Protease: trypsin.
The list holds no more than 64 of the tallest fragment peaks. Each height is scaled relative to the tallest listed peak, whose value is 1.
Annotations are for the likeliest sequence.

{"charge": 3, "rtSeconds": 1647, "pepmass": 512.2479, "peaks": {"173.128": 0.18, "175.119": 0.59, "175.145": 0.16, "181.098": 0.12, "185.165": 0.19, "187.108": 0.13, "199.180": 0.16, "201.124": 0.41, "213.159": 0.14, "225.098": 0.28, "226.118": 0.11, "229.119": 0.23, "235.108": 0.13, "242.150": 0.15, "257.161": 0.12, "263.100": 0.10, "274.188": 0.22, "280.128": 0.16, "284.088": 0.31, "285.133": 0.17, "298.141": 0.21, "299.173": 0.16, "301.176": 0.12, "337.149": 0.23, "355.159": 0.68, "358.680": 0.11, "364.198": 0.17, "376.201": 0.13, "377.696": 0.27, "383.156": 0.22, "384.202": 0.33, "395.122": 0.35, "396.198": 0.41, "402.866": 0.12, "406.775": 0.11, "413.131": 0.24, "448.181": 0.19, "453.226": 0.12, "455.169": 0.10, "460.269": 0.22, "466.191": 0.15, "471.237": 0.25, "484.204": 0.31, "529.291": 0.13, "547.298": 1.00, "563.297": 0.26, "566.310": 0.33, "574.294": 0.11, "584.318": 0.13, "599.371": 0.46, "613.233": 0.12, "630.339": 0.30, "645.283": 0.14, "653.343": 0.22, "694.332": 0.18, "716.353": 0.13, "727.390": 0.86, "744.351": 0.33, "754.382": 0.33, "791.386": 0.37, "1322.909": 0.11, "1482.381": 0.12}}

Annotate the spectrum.
175.119 = y1; 274.188 = y2; 460.269 = y3; 547.298 = y4; 694.332 = y5; 791.386 = y6; 396.198 = y6²⁺; 384.202 = b3; 471.237 = b4; 584.318 = b5; 744.351 = b6; 257.161 = y2-NH3; 529.291 = y4-H2O; 630.339 = y5-CH4SO; 727.390 = y6-CH4SO; 364.198 = y6-CH4SO²⁺; 453.226 = b4-H2O; 566.310 = b5-H2O; 716.353 = a6

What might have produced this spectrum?
VFHSLC[Carbamidomethyl]PM[Oxidation]SWVR (99%)

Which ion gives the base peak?
m/z: 547.298 | Ion: y4 | Description: the last 4 residues (SWVR), charge 1+

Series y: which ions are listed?
y1, y2, y3, y4, y5 and y6.

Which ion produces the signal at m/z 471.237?
The peak at m/z 471.237 is the ion b4, which here means the first 4 residues (VFHS), charge 1+.

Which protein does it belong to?
Cytochrome c oxidase subunit (COX6B2, M3Y833, Mustela putorius), residues 62 to 73.